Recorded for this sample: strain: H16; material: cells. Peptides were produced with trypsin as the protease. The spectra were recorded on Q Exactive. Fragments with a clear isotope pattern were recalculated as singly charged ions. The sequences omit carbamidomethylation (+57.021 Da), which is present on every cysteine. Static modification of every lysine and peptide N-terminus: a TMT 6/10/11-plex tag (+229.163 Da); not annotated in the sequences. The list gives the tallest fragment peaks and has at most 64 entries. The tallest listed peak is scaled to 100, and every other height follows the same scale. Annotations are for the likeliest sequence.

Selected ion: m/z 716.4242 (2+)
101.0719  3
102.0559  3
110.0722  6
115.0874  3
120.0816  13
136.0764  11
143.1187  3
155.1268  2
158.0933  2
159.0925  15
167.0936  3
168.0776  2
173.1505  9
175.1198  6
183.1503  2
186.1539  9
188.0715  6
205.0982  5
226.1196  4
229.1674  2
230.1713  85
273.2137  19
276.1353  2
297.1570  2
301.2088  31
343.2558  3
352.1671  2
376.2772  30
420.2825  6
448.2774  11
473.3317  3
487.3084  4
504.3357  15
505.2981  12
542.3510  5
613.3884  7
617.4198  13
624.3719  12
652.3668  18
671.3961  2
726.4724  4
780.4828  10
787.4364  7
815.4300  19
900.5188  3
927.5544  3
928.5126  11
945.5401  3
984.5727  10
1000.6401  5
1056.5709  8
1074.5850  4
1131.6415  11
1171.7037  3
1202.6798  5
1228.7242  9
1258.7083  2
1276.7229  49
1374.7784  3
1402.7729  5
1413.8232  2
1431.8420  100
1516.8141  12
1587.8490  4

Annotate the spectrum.
376.2772 is y1 +K, 504.3357 is y2 +Q, 617.4198 is y3 +L, 780.4828 is y4 +Y, 927.5544 is y5 +F, 984.5727 is y6 +G, 1131.6415 is y7 +F, 301.2088 is b1 +A, 448.2774 is b2 +F, 505.2981 is b3 +G, 652.3668 is b4 +F, 815.4300 is b5 +Y, 928.5126 is b6 +L, 1056.5709 is b7 +Q, 487.3084 is y2-NH3, 273.2137 is a1, 420.2825 is a2, 624.3719 is a4, 787.4364 is a5, 900.5188 is a6, 1431.8420 is prec, 352.1671 is internal FGF, 101.0719 is Q immonium, 120.0816 is F immonium, 136.0764 is Y immonium, 230.1713 is tag ion

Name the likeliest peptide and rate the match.
AFGFYLQK 99%

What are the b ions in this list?
b1, b2, b3, b4, b5, b6 and b7.

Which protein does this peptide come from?
Periplasmic nitrate reductase (napA, P39185), residues 623 to 630.